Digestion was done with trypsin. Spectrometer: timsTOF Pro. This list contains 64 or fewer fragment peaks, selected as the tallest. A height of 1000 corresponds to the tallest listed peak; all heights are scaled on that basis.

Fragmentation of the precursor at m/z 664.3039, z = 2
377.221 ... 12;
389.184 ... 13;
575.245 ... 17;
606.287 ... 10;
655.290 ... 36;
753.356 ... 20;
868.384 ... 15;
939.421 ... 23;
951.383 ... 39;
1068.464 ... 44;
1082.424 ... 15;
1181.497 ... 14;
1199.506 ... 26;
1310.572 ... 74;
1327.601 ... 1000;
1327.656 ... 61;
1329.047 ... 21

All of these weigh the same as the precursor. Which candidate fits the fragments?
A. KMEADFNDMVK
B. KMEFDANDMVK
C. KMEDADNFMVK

A, peptide KMEADFNDMVK. Number of matched b and y ions: 12 for A, 9 for B and 10 for C.

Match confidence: 0.99
Annotation:
  377.22 y3
  389.18 b3
  575.25 b5
  606.29 y5
  753.36 y6
  868.38 y7
  939.42 y8
  951.38 b8
  1068.46 y9
  1082.42 b9
  1181.50 b10
  1199.51 y10
  1327.60 p